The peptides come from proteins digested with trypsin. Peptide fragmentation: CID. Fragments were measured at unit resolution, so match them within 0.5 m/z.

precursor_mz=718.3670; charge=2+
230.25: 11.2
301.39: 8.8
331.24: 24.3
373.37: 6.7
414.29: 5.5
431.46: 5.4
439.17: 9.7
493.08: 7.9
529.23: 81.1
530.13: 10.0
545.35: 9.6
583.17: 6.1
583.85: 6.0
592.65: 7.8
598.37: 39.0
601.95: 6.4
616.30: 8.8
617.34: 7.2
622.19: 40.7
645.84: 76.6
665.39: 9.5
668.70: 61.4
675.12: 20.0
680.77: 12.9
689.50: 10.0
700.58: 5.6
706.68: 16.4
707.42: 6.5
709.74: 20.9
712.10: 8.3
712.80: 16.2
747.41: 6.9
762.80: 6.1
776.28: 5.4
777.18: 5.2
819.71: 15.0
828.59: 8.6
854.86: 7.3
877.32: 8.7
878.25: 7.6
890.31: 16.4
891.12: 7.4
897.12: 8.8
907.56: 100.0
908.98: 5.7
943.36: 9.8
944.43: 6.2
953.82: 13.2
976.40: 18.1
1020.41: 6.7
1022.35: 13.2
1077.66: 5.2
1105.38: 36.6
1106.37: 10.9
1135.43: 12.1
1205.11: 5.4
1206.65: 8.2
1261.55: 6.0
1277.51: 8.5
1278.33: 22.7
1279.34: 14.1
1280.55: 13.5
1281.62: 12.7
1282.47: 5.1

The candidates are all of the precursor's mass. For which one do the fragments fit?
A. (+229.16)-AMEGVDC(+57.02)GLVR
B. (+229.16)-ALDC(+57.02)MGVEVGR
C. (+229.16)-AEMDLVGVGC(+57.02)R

Answer: B

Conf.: high
Ions assigned:
- y3, 331.24
- b2, 414.29
- b3, 529.23
- b3 iso1, 530.13
- y6, 616.30
- y7, 747.41
- b6, 877.32
- y8-NH3, 890.31
- y8-NH3 iso1, 891.12
- y8, 907.56
- b7, 976.40
- y9, 1022.35
- b8, 1105.38
- b8 iso1, 1106.37
- y10, 1135.43
- b10, 1261.55